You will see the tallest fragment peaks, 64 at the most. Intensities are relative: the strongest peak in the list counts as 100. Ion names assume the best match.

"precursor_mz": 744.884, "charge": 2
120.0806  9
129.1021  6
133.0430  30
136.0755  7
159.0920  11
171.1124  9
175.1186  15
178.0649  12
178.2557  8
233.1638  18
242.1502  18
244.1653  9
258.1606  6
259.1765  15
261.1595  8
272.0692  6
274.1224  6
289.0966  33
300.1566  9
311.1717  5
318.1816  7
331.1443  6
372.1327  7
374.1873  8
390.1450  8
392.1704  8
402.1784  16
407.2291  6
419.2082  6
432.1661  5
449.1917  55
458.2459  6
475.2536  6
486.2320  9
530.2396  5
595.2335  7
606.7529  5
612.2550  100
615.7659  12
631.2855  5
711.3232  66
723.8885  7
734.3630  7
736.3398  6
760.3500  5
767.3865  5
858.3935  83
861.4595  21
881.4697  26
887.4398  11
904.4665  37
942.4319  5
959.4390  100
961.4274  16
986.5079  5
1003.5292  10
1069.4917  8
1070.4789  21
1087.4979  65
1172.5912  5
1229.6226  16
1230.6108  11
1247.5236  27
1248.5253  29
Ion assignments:
y1 175.1186
y5 734.3630
y7 904.4665
y8 1003.5292
b2 171.1124
b3 300.1566
b4 486.2320
y7-NH3 887.4398
y8-NH3 986.5079
y9-NH3 1172.5912
imm(C(cam)) 133.0430
imm(W) 159.0920
Putative peptide: LGEWVGLC(cam)K(carb)IDR (confidence 0.40)

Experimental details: Sample species: Mus musculus. Conditions of this sample: material: liver; time: adult; extract: 80S ribosome (monosome) proteins. Proteins were subjected to digestion with trypsin. Note that the data were acquired on Orbitrap Fusion Lumos with HCD fragmentation.